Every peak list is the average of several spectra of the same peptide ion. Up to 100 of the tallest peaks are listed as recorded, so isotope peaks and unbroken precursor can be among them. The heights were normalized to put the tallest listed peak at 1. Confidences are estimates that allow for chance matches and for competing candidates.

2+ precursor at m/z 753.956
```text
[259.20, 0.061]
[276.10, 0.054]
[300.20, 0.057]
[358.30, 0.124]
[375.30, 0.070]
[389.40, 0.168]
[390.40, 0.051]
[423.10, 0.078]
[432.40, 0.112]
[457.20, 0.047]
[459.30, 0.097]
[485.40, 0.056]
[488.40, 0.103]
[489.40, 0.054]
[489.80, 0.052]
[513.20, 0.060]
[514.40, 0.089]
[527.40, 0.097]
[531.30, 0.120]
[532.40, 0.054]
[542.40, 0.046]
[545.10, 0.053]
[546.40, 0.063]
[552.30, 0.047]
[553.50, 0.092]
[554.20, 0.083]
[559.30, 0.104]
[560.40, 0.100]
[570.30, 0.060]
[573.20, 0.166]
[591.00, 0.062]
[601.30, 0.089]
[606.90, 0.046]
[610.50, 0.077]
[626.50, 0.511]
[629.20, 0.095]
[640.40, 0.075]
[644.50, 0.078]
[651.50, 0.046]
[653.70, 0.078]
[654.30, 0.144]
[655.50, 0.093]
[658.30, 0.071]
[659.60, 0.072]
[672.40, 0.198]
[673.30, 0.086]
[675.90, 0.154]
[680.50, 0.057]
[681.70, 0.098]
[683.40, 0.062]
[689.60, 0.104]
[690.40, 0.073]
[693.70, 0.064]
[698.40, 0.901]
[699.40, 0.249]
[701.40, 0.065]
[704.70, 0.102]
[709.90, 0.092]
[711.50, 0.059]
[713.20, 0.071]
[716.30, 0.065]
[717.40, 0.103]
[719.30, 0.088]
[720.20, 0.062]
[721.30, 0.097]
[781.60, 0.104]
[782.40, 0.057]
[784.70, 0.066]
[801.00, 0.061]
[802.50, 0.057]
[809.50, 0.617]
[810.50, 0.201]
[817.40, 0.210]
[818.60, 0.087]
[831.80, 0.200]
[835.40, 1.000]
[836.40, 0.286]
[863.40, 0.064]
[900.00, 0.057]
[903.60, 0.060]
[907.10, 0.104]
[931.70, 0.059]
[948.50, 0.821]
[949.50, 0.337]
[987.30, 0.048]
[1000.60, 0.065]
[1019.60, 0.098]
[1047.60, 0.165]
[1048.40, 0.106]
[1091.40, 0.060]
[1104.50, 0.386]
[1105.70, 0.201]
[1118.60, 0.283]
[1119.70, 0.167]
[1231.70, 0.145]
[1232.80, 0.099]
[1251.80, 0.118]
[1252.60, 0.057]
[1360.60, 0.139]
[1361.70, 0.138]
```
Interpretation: VGVFGVLHPLVLEK
Match probability: 99%
Mods: none
Elemental formula: C73H119N17O17
Calculated mass: 1505.8970 Da
Matched intensity: 61%
Cleavages seen: 12 of 13
Protein match: Phenylalanine--tRNA ligase beta subunit (frs1, O42849)
Position in protein: 558-571
Protein's organism: Schizosaccharomyces pombe
Order taken from the database: V1-G2
Fragment annotation: y2 (276.10), y4 (488.40), a6 (531.30), b6 (559.30), y5 (601.30), y11²⁺ (626.50), b7-H2O (654.30), b7 (672.40), b7+i (673.30), y12²⁺ (675.90), y6 (698.40), y6+i (699.40), b8 (809.50), b8+i (810.50), y7-H2O (817.40), y7-H2O+i (818.60), y7 (835.40), y7+i (836.40), y8 (948.50), y8+i (949.50), b10 (1019.60), y9 (1047.60), y9+i (1048.40), y10 (1104.50), y10+i (1105.70), b11 (1118.60), b11+i (1119.70), b12 (1231.70), b12+i (1232.80), y11 (1251.80), b13 (1360.60), b13+i (1361.70)

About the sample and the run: Biological source: Schizosaccharomyces pombe. The data were collected using CID fragmentation. MS2 resolution: low (0.5 m/z tolerance).